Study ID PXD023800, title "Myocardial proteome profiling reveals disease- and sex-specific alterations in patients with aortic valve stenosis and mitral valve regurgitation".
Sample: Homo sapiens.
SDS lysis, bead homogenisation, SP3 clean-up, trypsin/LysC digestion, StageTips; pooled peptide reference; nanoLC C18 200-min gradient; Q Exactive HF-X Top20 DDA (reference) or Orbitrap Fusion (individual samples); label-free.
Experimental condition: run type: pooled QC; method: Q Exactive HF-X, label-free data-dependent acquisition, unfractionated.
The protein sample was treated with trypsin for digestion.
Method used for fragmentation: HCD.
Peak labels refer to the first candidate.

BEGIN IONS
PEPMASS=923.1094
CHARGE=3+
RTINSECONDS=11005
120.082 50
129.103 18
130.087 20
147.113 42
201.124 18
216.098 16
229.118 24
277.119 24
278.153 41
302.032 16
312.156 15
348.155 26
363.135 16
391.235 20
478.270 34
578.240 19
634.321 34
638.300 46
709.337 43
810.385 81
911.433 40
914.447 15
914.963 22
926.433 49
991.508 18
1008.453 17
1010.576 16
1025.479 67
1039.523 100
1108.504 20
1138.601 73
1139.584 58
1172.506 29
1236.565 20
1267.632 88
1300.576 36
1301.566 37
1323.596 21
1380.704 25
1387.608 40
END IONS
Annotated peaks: y(1)+ = 147.113 | y(2)+ = 278.153 | y(3)+ = 391.235 | y(4)+ = 478.270 | y(5)+ = 638.300 | y(6)+ = 709.337 | y(7)+ = 810.385 | y(8)+ = 911.433 | y(9)+ = 1025.479 | y(10)+ = 1172.506 | y(12)+ = 1300.576 | y(13)+ = 1387.608 | b(2)+ = 277.119 | b(3)+ = 348.155 | b(9)+ = 926.433 | b(10)+ = 1039.523 | b(11)+ = 1138.601 | b(12)+ = 1267.632 | b(12)++ = 634.321 | y(1)-H2O+ = 129.103 | y(1)-NH3+ = 130.087 | y(9)-NH3+ = 1008.453 | y(10)-NH3++ = 578.240 | y(12)-CH4SO+ = 1236.565 | y(13)-CH4SO+ = 1323.596 | LS internal = 201.124 | NT internal = 216.098 | VE internal = 229.118 | M(ox)NT internal = 363.135 | Imm-F = 120.082
Proposed sequence: FEALAAHDALVELSGAM(ox)NTTAC(cam)SLMK
Certainty: very strong, 99%
Mods: oxidation on M17 and carbamidomethylation on C22; Chemical formula: C117H191N31O40S3; Monoisotopic mass: 2766.3027 Da; Precursor mass error: +1.3 ppm; Matched intensity: 83%; Backbone bonds with an ion: 18 of 25; Protein: Fumarate hydratase, mitochondrial (FH, P07954); Organism: Homo sapiens; Order not shown by the fragments: F1-E2, L4-A9, G15-A16